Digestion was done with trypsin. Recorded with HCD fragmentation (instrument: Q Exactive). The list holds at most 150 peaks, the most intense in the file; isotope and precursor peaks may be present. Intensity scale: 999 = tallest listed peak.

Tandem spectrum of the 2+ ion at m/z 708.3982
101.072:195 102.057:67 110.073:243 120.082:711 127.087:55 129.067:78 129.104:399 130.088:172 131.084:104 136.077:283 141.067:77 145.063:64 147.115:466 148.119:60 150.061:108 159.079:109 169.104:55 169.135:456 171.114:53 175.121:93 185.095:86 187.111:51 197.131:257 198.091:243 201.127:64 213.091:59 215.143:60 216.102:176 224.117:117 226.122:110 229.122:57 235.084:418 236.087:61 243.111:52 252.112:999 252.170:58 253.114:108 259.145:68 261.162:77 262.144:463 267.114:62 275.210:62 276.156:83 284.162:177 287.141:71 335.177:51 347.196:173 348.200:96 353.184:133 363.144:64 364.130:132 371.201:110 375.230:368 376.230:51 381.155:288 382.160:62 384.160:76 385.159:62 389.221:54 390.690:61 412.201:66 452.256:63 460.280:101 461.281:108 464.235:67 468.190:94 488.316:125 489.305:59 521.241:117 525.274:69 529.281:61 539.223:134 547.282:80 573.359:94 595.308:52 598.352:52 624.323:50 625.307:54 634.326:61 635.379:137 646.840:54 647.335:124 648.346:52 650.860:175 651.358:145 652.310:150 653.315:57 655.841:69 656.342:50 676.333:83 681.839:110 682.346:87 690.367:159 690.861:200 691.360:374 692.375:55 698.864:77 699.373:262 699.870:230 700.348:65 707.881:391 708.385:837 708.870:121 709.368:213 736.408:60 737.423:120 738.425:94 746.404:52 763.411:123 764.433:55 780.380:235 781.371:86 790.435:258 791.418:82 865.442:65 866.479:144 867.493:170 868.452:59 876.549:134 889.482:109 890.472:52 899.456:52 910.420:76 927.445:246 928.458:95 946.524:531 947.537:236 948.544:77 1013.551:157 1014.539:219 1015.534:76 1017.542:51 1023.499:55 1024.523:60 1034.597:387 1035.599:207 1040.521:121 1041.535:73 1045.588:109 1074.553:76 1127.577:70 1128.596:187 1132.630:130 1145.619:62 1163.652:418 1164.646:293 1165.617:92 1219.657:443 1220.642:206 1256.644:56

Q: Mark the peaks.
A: 169.135 = a2, 175.121 = y1, 197.131 = b2, 284.162 = b3, 353.184 = b4-H2O, 371.201 = b4, 452.256 = b5-H2O, 464.235 = y4, 521.241 = y5, 634.326 = y6, 650.860 = y14-H2O++, 651.358 = y14-H2O++ M+1, 691.360 = y7, 699.373 = prec-H2O++, 699.870 = prec-H2O++ M+1, 764.433 = b9-H2O, 790.435 = y8, 889.482 = y9, 946.524 = y10, 1045.588 = y11, 1132.630 = y12, 1219.657 = y13

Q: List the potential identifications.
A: PVSSVGVVGLGTMGR (prob. 99%)